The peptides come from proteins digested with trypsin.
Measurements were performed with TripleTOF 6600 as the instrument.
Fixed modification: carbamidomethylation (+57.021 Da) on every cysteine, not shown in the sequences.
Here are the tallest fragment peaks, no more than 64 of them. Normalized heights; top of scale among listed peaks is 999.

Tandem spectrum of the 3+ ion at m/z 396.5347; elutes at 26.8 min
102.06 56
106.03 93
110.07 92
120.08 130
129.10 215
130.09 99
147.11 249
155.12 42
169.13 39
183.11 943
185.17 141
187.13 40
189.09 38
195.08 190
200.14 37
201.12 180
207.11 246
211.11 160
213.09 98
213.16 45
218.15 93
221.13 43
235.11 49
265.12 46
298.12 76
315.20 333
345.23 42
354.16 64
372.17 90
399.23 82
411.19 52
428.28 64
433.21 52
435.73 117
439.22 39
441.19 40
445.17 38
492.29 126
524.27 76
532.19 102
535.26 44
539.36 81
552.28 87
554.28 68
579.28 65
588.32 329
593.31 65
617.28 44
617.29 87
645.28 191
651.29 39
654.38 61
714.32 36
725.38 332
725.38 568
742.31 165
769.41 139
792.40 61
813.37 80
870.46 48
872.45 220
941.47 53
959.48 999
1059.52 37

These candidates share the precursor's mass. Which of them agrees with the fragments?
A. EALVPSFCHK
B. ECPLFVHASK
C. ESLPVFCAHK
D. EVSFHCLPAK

The answer is D. Ion types: b and y; matched: 1 for A, 1 for B, 1 for C and 8 for D.

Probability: 99%
Assignments: 110.07 immonium H | 120.08 immonium F | 129.10 y1-H2O | 130.09 y1-NH3 | 147.11 y1 | 200.14 y2-H2O | 201.12 a2 | 207.11 SF-CO internal | 211.11 b2-H2O | 218.15 y2 | 235.11 SF internal | 315.20 y3 | 354.16 SFH-H2O internal | 372.17 SFH internal | 428.28 y4 | 445.17 FHC internal | 588.32 y5 | 725.38 y6 | 742.31 b6-H2O | 872.45 y7 | 941.47 y8-H2O | 959.48 y8